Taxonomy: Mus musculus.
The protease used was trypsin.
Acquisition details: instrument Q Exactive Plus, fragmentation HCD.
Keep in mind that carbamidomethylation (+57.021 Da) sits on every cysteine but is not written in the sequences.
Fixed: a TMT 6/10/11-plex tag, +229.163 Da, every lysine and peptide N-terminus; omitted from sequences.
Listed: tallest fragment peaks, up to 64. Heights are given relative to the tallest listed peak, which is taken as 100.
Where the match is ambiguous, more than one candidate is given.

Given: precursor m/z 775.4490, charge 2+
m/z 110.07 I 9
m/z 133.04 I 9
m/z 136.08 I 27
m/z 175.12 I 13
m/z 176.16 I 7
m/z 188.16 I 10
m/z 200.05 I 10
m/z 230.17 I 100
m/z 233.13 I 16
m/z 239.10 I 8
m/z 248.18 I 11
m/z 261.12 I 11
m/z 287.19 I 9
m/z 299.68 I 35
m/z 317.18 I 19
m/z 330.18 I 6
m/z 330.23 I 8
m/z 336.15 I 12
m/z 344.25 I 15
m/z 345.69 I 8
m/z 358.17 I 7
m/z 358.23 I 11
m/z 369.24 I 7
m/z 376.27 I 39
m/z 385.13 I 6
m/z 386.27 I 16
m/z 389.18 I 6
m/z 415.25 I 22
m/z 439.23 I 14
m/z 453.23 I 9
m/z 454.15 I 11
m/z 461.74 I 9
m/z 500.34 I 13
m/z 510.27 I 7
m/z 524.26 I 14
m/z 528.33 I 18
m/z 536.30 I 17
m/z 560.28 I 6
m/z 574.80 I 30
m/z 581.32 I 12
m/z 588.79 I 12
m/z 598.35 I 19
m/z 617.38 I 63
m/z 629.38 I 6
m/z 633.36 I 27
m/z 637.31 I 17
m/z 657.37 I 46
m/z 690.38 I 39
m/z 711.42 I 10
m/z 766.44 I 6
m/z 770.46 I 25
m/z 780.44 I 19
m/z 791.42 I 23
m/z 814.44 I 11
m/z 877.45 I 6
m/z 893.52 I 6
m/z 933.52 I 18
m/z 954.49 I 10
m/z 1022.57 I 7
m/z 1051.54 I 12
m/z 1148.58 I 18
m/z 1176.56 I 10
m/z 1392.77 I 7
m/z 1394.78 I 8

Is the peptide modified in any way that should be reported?
No, none to report.

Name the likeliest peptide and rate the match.
GAGIEIYPGSK, very strong

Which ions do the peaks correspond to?
mz,ion
376.27,y_1
617.38,y_4
780.44,y_5
893.52,y_6
1022.57,y_7
287.19,b_1
358.23,b_2
415.25,b_3
528.33,b_4
657.37,b_5
770.46,b_6
933.52,b_7
330.23,a_2
500.34,a_4
629.38,a_5
766.44,prec-H2O++
136.08,imm Y
230.17,cleaved tag

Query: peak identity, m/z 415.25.
Ion b_3 is the peak at m/z 415.25: the first 3 residues (GAG), charge 1+.

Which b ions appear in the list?
b1, b2, b3, b4, b5, b6 and b7.